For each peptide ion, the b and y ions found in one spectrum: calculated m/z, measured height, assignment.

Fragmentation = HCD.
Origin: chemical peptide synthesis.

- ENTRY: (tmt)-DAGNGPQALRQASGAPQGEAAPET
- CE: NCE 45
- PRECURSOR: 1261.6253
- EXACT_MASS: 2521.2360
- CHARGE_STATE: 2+
Peak  m/z  intensidad  asignación
1  120.0655  60  y(1)
2  249.1081  70  y(2)
3  345.1971  999  b(1)
4  346.1609  450  y(3)
5  416.2343  260  b(2)
6  417.1980  40  y(4)
7  473.2557  220  b(3)
8  587.2986  470  b(4)
9  644.3201  290  b(5)
10  704.8784  40  b(12)^2
11  748.3943  70  b(13)^2
12  776.9051  220  b(14)^2
13  812.4236  220  b(15)^2
14  860.9501  50  b(16)^2
15  869.4315  330  b(7)
16  924.9793  130  b(17)^2
17  940.4686  300  b(8)
18  953.4901  140  b(18)^2
19  1018.0114  170  b(19)^2
20  1053.5526  180  b(9)
21  1209.6538  80  b(10)
22  1552.8030  70  b(14)
//

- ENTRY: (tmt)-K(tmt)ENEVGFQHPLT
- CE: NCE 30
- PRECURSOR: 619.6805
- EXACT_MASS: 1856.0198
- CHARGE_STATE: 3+
Peak  m/z  intensidad  asignación
1  233.1496  40  y(2)
2  330.2024  310  y(3)
3  358.7390  10  b(2)^2
4  415.7604  10  b(3)^2
5  467.2613  20  y(4)
6  480.2817  60  b(4)^2
7  529.8160  60  b(5)^2
8  558.3267  110  b(6)^2
9  631.8609  190  b(7)^2
10  695.8902  999  b(8)^2
11  764.4196  579  b(9)^2
12  799.4097  10  y(7)
13  959.5562  10  b(4)
14  1058.6246  10  b(5)
15  1262.7145  30  b(7)
16  1390.7731  90  b(8)
//

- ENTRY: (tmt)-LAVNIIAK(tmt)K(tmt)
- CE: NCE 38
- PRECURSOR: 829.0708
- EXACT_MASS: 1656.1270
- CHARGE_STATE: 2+
Peak  m/z  intensidad  asignación
1  343.2543  899  b(1)
2  376.2757  539  y(1)
3  414.2914  999  b(2)
4  459.3311  50  y(4)^2
5  513.3598  569  b(3)
6  515.8730  80  y(5)^2
7  572.8945  70  y(6)^2
8  622.4288  70  y(7)^2
9  627.4027  859  b(4)
10  641.4366  170  b(8)^2
11  657.9473  140  y(8)^2
12  733.5336  290  y(2)
13  740.4868  569  b(5)
14  804.5707  609  y(3)
15  853.5709  330  b(6)
16  917.6548  539  y(4)
17  924.6080  180  b(7)
18  1030.7389  200  y(5)
19  1144.7819  410  y(6)
20  1243.8502  200  y(7)
21  1281.8658  100  b(8)
22  1314.8873  280  y(8)
//

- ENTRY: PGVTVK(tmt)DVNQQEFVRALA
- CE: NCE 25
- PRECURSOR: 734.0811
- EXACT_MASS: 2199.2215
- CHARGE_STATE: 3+
Peak  m/z  intensidad  asignación
1  155.0815  250  b(2)
2  203.1390  36  y(2)
3  254.1499  333  b(3)
4  355.1976  107  b(4)
5  406.2656  345  b(6)^2
6  430.2773  250  y(4)
7  454.2660  71  b(5)
8  463.7791  999  b(7)^2
9  513.3133  571  b(8)^2
10  529.3456  95  y(5)
11  570.3347  274  b(9)^2
12  634.3640  262  b(10)^2
13  676.4141  309  y(6)
14  698.3933  262  b(11)^2
15  762.9146  178  b(12)^2
16  805.4567  405  y(7)
17  836.4488  107  b(13)^2
18  873.9886  369  y(13)^2
19  885.9830  71  b(14)^2
20  923.5228  178  y(14)^2
21  926.5508  119  b(7)
22  933.5153  321  y(8)
23  974.0467  369  y(15)^2
24  999.5521  59  b(16)^2
25  1023.5809  83  y(16)^2
26  1025.6193  107  b(8)
27  1052.0917  167  y(17)^2
28  1061.5739  214  y(9)
29  1139.6622  71  b(9)
30  1175.6167  547  y(10)
31  1274.6852  143  y(11)
32  1389.7122  59  y(12)
//

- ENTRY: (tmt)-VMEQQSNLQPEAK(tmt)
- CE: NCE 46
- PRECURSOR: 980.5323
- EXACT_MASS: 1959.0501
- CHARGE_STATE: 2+
Peak  m/z  intensidad  asignación
1  329.2386  999  b(1)
2  376.2757  350  y(1)
3  447.3128  390  y(2)
4  460.2791  579  b(2)
5  576.3555  80  y(3)
6  589.3217  649  b(3)
7  673.4082  470  y(4)
8  717.3802  360  b(4)
9  801.4668  20  y(5)
10  845.4388  200  b(5)
11  932.4709  110  b(6)
12  1046.5138  150  b(7)
13  1159.5979  30  b(8)
//

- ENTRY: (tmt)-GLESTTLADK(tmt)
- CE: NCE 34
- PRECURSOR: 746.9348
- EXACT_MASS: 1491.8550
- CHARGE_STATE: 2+
Peak  m/z  intensidad  asignación
1  287.1917  130  b(1)
2  376.2757  999  y(1)
3  400.2757  180  b(2)
4  491.3027  150  y(2)
5  529.3184  310  b(3)
6  562.3398  190  y(3)
7  616.3503  100  b(4)
8  675.4238  100  y(4)
9  717.3980  130  b(5)
10  776.4716  120  y(5)
11  818.4457  120  b(6)
12  877.5192  70  y(6)
13  931.5298  110  b(7)
14  964.5513  150  y(7)
15  1002.5669  100  b(8)
16  1093.5939  70  y(8)
17  1117.5939  350  b(9)
18  1206.6779  20  y(9)
//

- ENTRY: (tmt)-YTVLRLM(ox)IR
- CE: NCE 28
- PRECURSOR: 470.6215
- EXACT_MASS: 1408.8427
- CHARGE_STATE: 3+
Peak  m/z  intensidad  asignación
1  175.1190  999  y(1)
2  431.7710  500  b(5)^2
3  494.2812  500  b(2)
4  561.8307  500  b(7)^2
5  593.3496  500  b(3)
//

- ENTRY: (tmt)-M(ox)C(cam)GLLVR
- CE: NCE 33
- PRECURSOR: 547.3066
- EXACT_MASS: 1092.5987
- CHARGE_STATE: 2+
Peak  m/z  intensidad  asignación
1  175.1190  999  y(1)
2  274.1874  50  y(2)
3  377.2056  50  b(1)
4  387.2714  20  y(3)
5  500.3555  10  y(4)
6  537.2363  10  b(2)
7  557.3770  70  y(5)
8  594.2577  40  b(3)
9  707.3418  130  b(4)
10  717.4076  90  y(6)
11  820.4258  160  b(5)
12  919.4943  90  b(6)
//

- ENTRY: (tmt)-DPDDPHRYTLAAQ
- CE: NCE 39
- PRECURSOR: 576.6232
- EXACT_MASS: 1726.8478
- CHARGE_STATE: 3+
Peak  m/z  intensidad  asignación
1  147.0764  519  y(1)
2  218.1135  170  y(2)
3  345.1971  539  b(1)
4  442.2499  20  b(2)
5  531.7619  50  b(7)^2
6  557.2769  230  b(3)
7  613.2936  30  b(8)^2
8  663.8174  140  b(9)^2
9  672.3038  999  b(4)
10  720.3595  140  b(10)^2
11  755.8781  100  b(11)^2
12  791.3966  10  b(12)^2
13  822.4468  30  y(7)
14  906.4155  10  b(6)
15  959.5057  10  y(8)
//

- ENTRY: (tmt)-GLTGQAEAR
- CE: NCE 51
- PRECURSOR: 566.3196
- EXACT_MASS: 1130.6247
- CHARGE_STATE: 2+
Peak  m/z  intensidad  asignación
1  175.1190  999  y(1)
2  246.1561  769  y(2)
3  287.1917  470  b(1)
4  375.1987  40  y(3)
5  400.2757  390  b(2)
6  446.2358  60  y(4)
7  501.3234  280  b(3)
8  558.3448  440  b(4)
9  631.3158  80  y(6)
10  686.4034  450  b(5)
11  732.3635  50  y(7)
12  757.4406  100  b(6)
//

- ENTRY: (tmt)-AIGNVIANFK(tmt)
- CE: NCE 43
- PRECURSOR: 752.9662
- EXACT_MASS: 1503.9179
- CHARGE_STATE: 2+
Peak  m/z  intensidad  asignación
1  301.2073  999  b(1)
2  376.2757  370  y(1)
3  414.2914  330  b(2)
4  471.3128  200  b(3)
5  523.3442  260  y(2)
6  585.3558  749  b(4)
7  637.3871  200  y(3)
8  684.4242  430  b(5)
9  708.4242  290  y(4)
10  797.5082  190  b(6)
11  821.5082  130  y(5)
12  868.5453  100  b(7)
13  920.5767  30  y(6)
14  982.5883  70  b(8)
15  1034.6196  20  y(7)
16  1091.6411  50  y(8)
17  1129.6567  10  b(9)
18  1204.7251  20  y(9)
//

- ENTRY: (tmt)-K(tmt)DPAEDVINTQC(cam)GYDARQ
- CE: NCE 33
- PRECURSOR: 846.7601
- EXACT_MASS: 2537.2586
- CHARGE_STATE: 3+
Peak  m/z  intensidad  asignación
1  147.0764  40  y(1)
2  294.2177  10  b(1)^2
3  303.1775  30  y(2)
4  351.7312  999  b(2)^2
5  374.2146  380  y(3)
6  400.2575  10  b(3)^2
7  435.7761  50  b(4)^2
8  489.2416  30  y(4)
9  499.2114  10  y(8)^2
10  500.2974  110  b(5)^2
11  557.8109  979  b(6)^2
12  587.4281  30  b(1)
13  607.3451  509  b(7)^2
14  652.3049  10  y(5)
15  663.8871  290  b(8)^2
16  702.4550  120  b(2)
17  709.3264  80  y(6)
18  720.9086  210  b(9)^2
19  771.4324  60  b(10)^2
20  835.4617  60  b(11)^2
21  869.3571  150  y(7)
22  870.5449  10  b(4)
23  915.4771  20  b(12)^2
24  943.9877  10  b(13)^2
25  997.4156  80  y(8)
26  999.5875  30  b(5)
27  1025.5194  10  b(14)^2
28  1083.0328  60  b(15)^2
29  1098.4633  100  y(9)
30  1114.6145  80  b(6)
31  1212.5062  170  y(10)
32  1213.6829  30  b(7)
33  1325.5903  60  y(11)
34  1326.7670  20  b(8)
35  1424.6587  40  y(12)
36  1539.6857  20  y(13)
37  1836.8181  20  y(16)
//

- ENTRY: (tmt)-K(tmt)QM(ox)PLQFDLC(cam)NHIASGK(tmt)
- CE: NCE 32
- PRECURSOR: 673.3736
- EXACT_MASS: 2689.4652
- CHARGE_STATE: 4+
Peak  m/z  intensidad  asignación
1  294.2177  30  b(1)^2
2  358.2470  70  b(2)^2
3  376.2757  120  y(1)
4  421.2583  30  y(6)^2
5  431.7647  110  b(3)^2
6  433.2972  140  y(2)
7  520.3292  330  y(3)
8  536.8331  100  b(5)^2
9  591.3663  999  y(4)
10  600.8624  160  b(6)^2
11  614.8371  20  y(9)^2
12  663.0146  40  b(12)^3
13  674.3966  60  b(7)^2
14  704.4504  320  y(5)
15  731.9100  380  b(8)^2
16  745.8848  10  y(11)^2
17  788.4521  150  b(9)^2
18  841.5093  50  y(6)
19  862.5221  30  b(3)
20  868.4674  60  b(10)^2
21  914.9825  20  y(14)^2
22  925.4889  110  b(11)^2
23  955.5522  20  y(7)
24  1072.6589  10  b(5)
25  1115.5829  10  y(8)
26  1200.7175  10  b(6)
//

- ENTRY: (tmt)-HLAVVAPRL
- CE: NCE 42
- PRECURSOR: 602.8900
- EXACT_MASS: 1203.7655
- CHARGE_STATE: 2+
Peak  m/z  intensidad  asignación
1  325.7130  120  b(4)^2
2  367.2291  999  b(1)
3  385.2558  200  y(3)
4  456.2929  110  y(4)
5  480.3132  440  b(2)
6  551.3503  749  b(3)
7  555.3613  110  y(5)
8  650.4187  689  b(4)
9  654.4297  130  y(6)
10  725.4669  579  y(7)
11  749.4871  290  b(5)
12  820.5242  180  b(6)
13  838.5509  509  y(8)
//